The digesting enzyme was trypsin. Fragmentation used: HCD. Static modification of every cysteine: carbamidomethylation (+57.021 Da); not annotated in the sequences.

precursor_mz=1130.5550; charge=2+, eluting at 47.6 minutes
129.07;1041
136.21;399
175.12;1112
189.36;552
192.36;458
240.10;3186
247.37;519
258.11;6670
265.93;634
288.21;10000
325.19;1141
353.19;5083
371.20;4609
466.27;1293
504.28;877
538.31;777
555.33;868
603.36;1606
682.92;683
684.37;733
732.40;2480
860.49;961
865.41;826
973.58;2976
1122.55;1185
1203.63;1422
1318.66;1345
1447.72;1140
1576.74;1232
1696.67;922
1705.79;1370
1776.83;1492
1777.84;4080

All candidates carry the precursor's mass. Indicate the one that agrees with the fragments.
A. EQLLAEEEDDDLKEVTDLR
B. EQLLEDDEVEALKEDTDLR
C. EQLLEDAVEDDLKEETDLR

A, namely EQLLAEEEDDDLKEVTDLR. b and y ions that find a matching peak: 14 for A, 6 for B and 6 for C.

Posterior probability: 99%
Matched peaks:
  288.21 y2
  258.11 b2
  353.19 b3-H2O
  371.20 b3
  240.10 b2-H2O
  973.58 y8
  732.40 y6
  603.36 y5
  1776.83 y15
  1203.63 y10
  1705.79 y14
  1318.66 y11
  466.27 b4-H2O
  1576.74 y13
  1447.72 y12
  175.12 y1
  860.49 y7
  504.28 y4
  555.33 b5
  684.37 b6